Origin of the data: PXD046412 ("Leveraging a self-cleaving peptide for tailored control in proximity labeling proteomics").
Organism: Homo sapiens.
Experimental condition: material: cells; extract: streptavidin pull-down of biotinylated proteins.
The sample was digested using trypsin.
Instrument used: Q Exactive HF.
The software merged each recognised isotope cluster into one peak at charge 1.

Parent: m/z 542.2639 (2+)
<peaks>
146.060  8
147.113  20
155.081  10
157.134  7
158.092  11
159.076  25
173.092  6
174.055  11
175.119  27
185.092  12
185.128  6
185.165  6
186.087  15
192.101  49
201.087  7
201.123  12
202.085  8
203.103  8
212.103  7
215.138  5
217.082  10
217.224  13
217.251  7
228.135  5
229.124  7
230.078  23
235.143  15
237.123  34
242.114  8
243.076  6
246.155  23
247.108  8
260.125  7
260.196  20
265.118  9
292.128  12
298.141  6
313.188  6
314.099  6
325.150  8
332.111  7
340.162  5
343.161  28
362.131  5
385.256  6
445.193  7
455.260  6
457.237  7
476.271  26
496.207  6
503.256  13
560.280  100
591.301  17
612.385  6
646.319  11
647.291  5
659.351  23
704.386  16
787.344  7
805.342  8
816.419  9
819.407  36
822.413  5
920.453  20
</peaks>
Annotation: 147.113 = y1; 237.123 = a2; 247.108 = b2-H2O; 260.196 = y2; 265.118 = b2; 314.099 = int. DSE-H2O; 332.111 = int. DSE; 362.131 = b3-H2O; 445.193 = int. TDLD; 476.271 = y4; 591.301 = y5; 704.386 = y6; 819.407 = y7; 920.453 = y8
Candidates:
#1 YTDLDSELK	0.99
Monoisotopic mass: 1082.5132 Da; Precursor mass error: +0.1 ppm; Explained intensity: 26%; Bond coverage: 7 of 8; Protein's organism: Homo sapiens; Residues the ladder does not order: S6-E7